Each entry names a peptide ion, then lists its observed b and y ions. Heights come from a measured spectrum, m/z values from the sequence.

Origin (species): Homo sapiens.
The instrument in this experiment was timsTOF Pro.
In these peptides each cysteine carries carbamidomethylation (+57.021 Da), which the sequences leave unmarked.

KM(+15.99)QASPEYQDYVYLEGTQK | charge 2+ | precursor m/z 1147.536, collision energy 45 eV
376.219 922 <y3>
404.196 692 <b3>
433.241 525 <y4>
475.233 423 <b4>
562.265 423 <b5>
788.361 435 <b7>
838.430 999 <y7>

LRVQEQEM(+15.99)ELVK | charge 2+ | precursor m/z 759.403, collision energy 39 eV
359.265 507 <y3>
488.308 777 <y4>
497.319 999 <b4>
626.362 650 <b5>
635.343 460 <y5>
754.421 491 <b6>
883.463 729 <b7>
892.444 571 <y7>
1030.499 967 <b8>
1272.625 174 <b10>
1371.694 824 <b11>

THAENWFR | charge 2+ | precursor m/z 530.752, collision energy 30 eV
239.114 239 <b2>
310.151 396 <b3>
322.187 187 <y2>
508.267 124 <y3>
553.237 143 <b5>
622.310 204 <y4>
751.352 333 <y5>
822.389 999 <y6>
886.384 66 <b7>
959.448 47 <y7>

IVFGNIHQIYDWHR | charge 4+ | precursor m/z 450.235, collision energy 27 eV
312.178 511 <y2>
498.257 813 <y3>
577.778 488 <y8²⁺>
613.284 755 <y4>
634.320 407 <y9²⁺>
691.342 999 <y10²⁺>
719.852 767 <y11²⁺>
776.347 639 <y5>
793.387 325 <y12²⁺>
889.432 685 <y6>
1017.490 709 <y7>
1154.549 407 <y8>

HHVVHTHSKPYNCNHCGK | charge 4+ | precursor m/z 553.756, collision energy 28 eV
356.188 838 <b6²⁺>
364.165 494 <y3>
374.194 517 <b3>
445.174 356 <y7²⁺>
473.262 666 <b4>
501.224 884 <y4>
526.705 551 <y8²⁺>
575.232 884 <y9²⁺>
610.321 999 <b5>
615.267 551 <y5>
639.279 941 <y10²⁺>
682.795 276 <y11²⁺>
711.369 264 <b6>
751.325 804 <y12²⁺>
775.297 471 <y6>
870.378 632 <y14²⁺>
889.340 333 <y7>
919.912 574 <y15²⁺>
1149.456 253 <y9>

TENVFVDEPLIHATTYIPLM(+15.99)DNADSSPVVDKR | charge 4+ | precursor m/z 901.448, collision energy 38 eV
231.098 720 <b2>
303.214 592 <y2>
345.140 999 <b3>
357.219 243 <y6²⁺>
400.735 507 <y7²⁺>
418.241 293 <y3>
444.209 557 <b4>
444.251 428 <y8²⁺>
517.309 692 <y4>
537.283 806 <y10²⁺>
591.277 778 <b5>
594.304 250 <y11²⁺>
616.378 157 <y5>
690.346 421 <b6>
697.851 535 <b12²⁺>
713.430 528 <y6>
783.894 207 <b14²⁺>
800.462 378 <y7>
805.373 435 <b7>
830.404 849 <y15²⁺>
887.495 285 <y8>
968.478 71 <y17²⁺>
972.491 364 <b17²⁺>
1002.521 257 <y9>
1019.002 471 <y18²⁺>
1069.525 178 <y19²⁺>
1073.559 164 <y10>
1105.044 285 <y20²⁺>
1151.077 228 <b20²⁺>
1173.573 485 <y21²⁺>
1187.601 157 <y11>
1257.636 157 <b11>
1301.131 342 <b23²⁺>
1659.801 164 <y15>

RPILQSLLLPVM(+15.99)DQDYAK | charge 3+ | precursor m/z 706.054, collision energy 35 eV
218.150 339 <y2>
304.698 793 <b5²⁺>
348.214 412 <b6²⁺>
367.245 388 <b3>
381.213 182 <y3>
404.756 406 <b7²⁺>
461.298 502 <b8²⁺>
480.329 357 <b4>
496.240 133 <y4>
517.840 266 <b9²⁺>
541.745 793 <y9²⁺>
598.287 678 <y10²⁺>
608.388 454 <b5>
624.299 309 <y5>
695.420 999 <b6>
739.326 285 <y6>
808.504 896 <b7>
868.474 484 <b15²⁺>
886.361 388 <y7>
921.588 612 <b8>
985.430 357 <y8>
1034.672 339 <b9>
1082.482 630 <y9>
1195.566 224 <y10>
1230.793 127 <b11>